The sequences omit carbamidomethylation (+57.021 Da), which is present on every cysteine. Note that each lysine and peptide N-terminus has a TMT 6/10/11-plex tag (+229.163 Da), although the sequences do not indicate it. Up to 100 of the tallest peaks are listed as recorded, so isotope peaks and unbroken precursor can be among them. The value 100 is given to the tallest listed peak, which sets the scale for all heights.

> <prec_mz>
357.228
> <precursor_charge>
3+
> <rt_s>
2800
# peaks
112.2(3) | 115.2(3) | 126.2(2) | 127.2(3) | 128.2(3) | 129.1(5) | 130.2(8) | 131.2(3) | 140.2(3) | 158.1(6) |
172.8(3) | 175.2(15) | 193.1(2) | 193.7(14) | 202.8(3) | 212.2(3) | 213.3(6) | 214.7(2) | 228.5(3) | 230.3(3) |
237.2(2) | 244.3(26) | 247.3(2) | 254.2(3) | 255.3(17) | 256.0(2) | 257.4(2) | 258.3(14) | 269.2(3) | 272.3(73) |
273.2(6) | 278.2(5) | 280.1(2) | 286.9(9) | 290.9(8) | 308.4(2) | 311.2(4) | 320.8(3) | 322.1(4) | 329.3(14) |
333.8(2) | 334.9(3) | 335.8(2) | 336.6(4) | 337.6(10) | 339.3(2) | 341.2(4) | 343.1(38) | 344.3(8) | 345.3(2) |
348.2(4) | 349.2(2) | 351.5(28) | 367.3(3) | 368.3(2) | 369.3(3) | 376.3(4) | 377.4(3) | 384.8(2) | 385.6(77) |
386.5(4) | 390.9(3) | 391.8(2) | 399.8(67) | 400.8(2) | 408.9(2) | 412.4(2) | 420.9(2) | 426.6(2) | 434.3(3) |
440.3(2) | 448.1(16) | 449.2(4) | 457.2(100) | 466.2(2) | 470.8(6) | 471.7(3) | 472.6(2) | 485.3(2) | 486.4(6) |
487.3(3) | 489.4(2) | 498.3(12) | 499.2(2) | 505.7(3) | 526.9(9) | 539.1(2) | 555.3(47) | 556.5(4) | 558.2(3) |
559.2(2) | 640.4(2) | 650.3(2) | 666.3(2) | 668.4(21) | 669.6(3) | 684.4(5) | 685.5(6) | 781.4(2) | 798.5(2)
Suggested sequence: REGLIPR
ID confidence: 99%
PTMs: only the fixed ones
Chemical formula: C44[13C]4H85N14[15N]O12
Monoisotopic mass: 1068.6607 Da
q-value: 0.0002
Protein match: Uncharacterized protein (PAPYR_13461, A0ABQ8U3P3)
Location: 79-85
Peak labels: 272.3 = y2, 399.8 = b5++, 555.3 = y5, 343.1 = y6++ or b4++, 351.5 = p-H2O+++, 255.3 = y2-NH3, 448.1 = b6++, 175.2 = y1, 193.7 = b1++, 258.3 = b2++, 498.3 = y4, 286.9 = b3++, 685.5 = b4, 684.4 = y6, 556.5 = y5 isotope, 798.5 = b5, 499.2 = y4 isotope

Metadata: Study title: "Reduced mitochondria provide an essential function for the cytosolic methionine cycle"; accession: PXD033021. The sample originates from Paratrimastix pyriformis. The study maps the subcellular proteome of the free-living anaerobic flagellate Paratrimastix pyriformis, which has reduced mitochondria, using LOPIT. Differential centrifugation fractions were TMT-labelled, pooled into one multiplex and split into high-pH reversed-phase fractions, to assign proteins to organelles including those of one-carbon folate metabolism. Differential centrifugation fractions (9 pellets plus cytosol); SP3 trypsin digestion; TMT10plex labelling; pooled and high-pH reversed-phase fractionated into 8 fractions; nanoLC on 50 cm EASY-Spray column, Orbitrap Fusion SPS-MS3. Experimental condition: material: cells; tmt channels: differential centrifugation subcellular fractions (LOPIT). Digestion of the proteins employed trypsin. Fragmentation was carried out by CID, with Orbitrap Fusion as the instrument. Fragment tolerance: 0.5 m/z.